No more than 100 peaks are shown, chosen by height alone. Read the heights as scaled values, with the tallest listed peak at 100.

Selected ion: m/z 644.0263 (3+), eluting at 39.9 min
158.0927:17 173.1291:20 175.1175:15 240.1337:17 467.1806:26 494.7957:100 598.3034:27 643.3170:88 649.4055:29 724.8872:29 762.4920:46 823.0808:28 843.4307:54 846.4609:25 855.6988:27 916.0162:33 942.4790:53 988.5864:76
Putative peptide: VSAAGVKDDVPEIAFVGKK
Match confidence: fairly confident, 90%
Mods: none | Share of listed intensity explained: 57% | Backbone bonds with an ion: 5 of 18 | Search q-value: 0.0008 | Observed mass: 1929.057 Da | Order taken from the database: S2-D9, P11-E12, A14-K19
Peak identities: 240.1337 b3-H2O, 494.7957 y9²⁺, 649.4055 y6, 762.4920 y7, 843.4307 b9, 916.0162 y18²⁺, 942.4790 b10, 988.5864 y9

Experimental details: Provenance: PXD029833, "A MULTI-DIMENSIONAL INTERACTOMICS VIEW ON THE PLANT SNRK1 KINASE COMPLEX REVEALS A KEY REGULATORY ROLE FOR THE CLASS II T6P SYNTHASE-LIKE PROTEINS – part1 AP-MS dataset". Taxonomy: Arabidopsis thaliana. enzyme=trypsin.